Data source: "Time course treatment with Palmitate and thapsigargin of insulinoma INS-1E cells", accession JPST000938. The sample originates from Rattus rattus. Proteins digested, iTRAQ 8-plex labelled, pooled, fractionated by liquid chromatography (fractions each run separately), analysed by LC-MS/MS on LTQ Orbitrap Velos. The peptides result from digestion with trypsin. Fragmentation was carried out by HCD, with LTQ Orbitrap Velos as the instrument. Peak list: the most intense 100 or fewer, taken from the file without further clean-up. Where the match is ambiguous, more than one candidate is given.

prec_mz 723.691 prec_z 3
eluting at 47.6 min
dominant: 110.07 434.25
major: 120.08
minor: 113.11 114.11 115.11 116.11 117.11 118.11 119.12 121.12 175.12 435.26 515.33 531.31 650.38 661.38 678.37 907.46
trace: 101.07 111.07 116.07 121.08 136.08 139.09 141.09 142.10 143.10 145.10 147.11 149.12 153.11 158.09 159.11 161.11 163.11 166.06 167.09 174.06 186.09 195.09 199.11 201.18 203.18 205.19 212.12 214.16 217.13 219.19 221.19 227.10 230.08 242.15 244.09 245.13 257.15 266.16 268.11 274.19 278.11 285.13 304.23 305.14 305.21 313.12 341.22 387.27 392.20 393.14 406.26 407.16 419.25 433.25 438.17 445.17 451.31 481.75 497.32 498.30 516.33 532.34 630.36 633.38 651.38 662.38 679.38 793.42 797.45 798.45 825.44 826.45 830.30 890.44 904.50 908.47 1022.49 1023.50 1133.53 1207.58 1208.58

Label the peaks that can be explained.
| m/z | ion |
|---|---|
| 101.07 | Q immonium |
| 110.07 | H immonium |
| 111.07 | H immonium+i |
| 113.11 | tag reporter |
| 114.11 | tag reporter |
| 115.11 | tag reporter |
| 116.11 | tag reporter |
| 117.11 | tag reporter |
| 118.11 | tag reporter |
| 119.12 | tag reporter |
| 121.12 | tag reporter |
| 136.08 | Y immonium |
| 158.09 | y1-NH3 |
| 167.09 | int HG-CO |
| 175.12 | y1 |
| 186.09 | int GQ |
| 195.09 | int HG |
| 214.16 | int QL-CO |
| 217.13 | int PF-CO |
| 230.08 | int DN |
| 242.15 | int QL |
| 244.09 | int QD |
| 245.13 | int PF |
| 274.19 | y2 |
| 278.11 | int NY |
| 285.13 | int FH |
| 305.21 | whole tag |
| 341.22 | int QLV |
| 387.27 | y3 |
| 392.20 | int PFF |
| 393.14 | int DNY |
| 406.26 | a1 |
| 407.16 | int YDQ |
| 434.25 | b1 |
| 435.26 | b1+i |
| 438.17 | int HGQD |
| 481.75 | b5^2 |
| 497.32 | y4-H2O |
| 498.30 | y4-NH3 |
| 515.33 | y4 |
| 516.33 | y4+i |
| 531.31 | b2 |
| 630.36 | y5 |
| 650.38 | a3 |
| 651.38 | a3+i |
| 678.37 | b3 |
| 679.38 | b3+i |
| 793.42 | y6 |
| 797.45 | a4 |
| 798.45 | a4+i |
| 825.44 | b4 |
| 826.45 | b4+i |
| 890.44 | y7-NH3 |
| 907.46 | y7 |
| 908.47 | y7+i |
| 1022.49 | y8 |
| 1023.50 | y8+i |
| 1133.53 | y9-NH3 |
| 1207.58 | y10 |
| 1208.58 | y10+i |

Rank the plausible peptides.
(itraq8)-EPFFHGQDNYDQLVR (99%)

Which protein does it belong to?
Casein kinase II subunit alpha (Csnk2a2, F7FH41, Rattus norvegicus), residues 343 to 357.